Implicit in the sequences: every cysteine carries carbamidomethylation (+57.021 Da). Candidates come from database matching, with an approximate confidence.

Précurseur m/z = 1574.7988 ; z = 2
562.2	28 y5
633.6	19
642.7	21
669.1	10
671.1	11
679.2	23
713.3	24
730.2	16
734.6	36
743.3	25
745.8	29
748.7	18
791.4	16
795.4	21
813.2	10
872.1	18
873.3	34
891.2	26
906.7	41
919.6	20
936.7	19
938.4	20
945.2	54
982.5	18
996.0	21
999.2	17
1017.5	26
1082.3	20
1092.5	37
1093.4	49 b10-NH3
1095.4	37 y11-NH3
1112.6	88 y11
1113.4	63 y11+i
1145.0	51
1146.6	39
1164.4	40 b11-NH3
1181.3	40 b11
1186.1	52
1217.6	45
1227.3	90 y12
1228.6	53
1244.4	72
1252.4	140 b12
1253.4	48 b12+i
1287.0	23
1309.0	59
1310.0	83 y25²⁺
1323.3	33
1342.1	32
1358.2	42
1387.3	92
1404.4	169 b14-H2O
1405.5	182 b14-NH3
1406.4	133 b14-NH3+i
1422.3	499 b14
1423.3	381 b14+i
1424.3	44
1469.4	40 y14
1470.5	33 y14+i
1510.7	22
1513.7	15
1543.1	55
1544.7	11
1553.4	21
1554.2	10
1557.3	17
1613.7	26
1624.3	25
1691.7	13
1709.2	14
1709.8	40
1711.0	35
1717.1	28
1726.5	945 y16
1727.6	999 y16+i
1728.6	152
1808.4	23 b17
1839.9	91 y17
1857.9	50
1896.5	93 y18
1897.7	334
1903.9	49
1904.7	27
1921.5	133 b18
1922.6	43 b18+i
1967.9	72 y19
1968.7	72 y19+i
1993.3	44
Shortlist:
* VAM[+15.9949]NVYELSSAAGLPCEIDPALVVALSSQK | probable
Formula: C137H226N34O46S2 | Monoisotopic mass: 3147.5832 Da | Precursor error: -0.0 ppm | Matched intensity: 67% | Bonds covered: 10 of 29 | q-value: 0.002 | Protein match: Nck-associated protein 1 (NCKAP1, Q9Y2A7) | Location: 954-983 | Protein's organism: Homo sapiens | Observed mass: 3147.583 Da | Residues whose order the peaks leave open: V1-V5, Y6-A11, P15-C16, P20-A25, L26-K30

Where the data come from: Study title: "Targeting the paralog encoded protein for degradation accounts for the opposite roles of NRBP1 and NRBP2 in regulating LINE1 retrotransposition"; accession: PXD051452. Material from Homo sapiens was analysed. Sample details: strain: MCF-7; material: cells; extract: immunoprecipitate, in-gel trypsin digest. Peptides were generated by digestion with trypsin. MS2 resolution: low (0.5 m/z tolerance).